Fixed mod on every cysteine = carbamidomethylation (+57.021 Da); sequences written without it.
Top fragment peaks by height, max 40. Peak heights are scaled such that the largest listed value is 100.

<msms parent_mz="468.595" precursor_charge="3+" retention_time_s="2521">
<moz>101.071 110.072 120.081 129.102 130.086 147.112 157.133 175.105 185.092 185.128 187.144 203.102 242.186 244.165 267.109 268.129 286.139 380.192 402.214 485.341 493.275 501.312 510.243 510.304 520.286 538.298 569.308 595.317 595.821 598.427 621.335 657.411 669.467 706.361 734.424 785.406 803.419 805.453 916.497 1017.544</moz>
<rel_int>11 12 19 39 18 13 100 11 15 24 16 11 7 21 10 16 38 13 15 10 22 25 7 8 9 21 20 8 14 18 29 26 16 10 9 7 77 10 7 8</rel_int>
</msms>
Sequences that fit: {"AITTTIPHGFAFK": 0.99}
Mods: none
Share of listed intensity explained: 52%
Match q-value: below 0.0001
Species: Amycolatopsis mediterranei
Fragment annotation: 110.072 is immonium H, 120.081 is immonium F, 129.102 is y1-H2O, 130.086 is y1-NH3, 147.112 is y1, 157.133 is a2, 185.092 is internal TT-H2O, 185.128 is b2, 203.102 is internal TT, 402.214 is y7++, 510.243 is internal PHGFA, 520.286 is b10++, 569.308 is y5, 706.361 is y6, 803.419 is y7, 916.497 is y8, 1017.544 is y9
Probable second peptide in the scan: HEILQLALLKPK, charge 3, m/z 468.30; its peaks: 244.165 is y2, 267.109 is b2, 380.192 is b3, 485.341 is y4, 493.275 is b4, 598.427 is y5, 621.335 is b5, 669.467 is y6, 805.453 is b7

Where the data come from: The sample comes from Amycolatopsis mediterranei S699. Sample details: material: cells. Cleavage enzyme: trypsin. MS/MS acquired on Q Exactive.